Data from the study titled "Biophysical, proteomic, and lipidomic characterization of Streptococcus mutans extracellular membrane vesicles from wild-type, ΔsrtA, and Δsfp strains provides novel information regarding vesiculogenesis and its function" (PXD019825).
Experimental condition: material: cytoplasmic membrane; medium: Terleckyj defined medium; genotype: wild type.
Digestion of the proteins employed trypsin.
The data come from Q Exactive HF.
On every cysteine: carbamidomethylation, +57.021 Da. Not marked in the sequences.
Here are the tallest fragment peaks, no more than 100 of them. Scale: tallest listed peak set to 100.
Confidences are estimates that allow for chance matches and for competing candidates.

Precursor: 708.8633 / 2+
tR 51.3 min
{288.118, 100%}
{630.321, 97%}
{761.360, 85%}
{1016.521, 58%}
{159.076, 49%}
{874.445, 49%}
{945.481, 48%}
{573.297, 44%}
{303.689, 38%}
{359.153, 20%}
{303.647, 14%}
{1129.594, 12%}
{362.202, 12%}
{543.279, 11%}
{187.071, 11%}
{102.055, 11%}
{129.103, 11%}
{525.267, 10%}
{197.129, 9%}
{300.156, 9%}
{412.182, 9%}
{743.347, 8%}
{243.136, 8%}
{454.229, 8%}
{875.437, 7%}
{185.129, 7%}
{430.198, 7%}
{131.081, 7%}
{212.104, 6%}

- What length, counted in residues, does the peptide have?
  15 amino acid residues.

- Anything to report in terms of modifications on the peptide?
  None to report.

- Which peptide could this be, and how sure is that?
  TGEIAAIMGPNGTGK [0.99]

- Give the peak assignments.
  102.055 = Imm-E, 129.103 = y1-H2O, 131.081 = a2, 159.076 = b2, 185.129 = internal-IA, 187.071 = internal-GE, 212.104 = internal-PN, 243.136 = internal-EI, 288.118 = b3, 300.156 = internal-GEI, 362.202 = y4, 454.229 = b5-H2O, 525.267 = b6-H2O, 543.279 = b6, 573.297 = y6, 630.321 = y7, 743.347 = y8-H2O, 761.360 = y8, 874.445 = y9, 945.481 = y10, 1016.521 = y11, 1129.594 = y12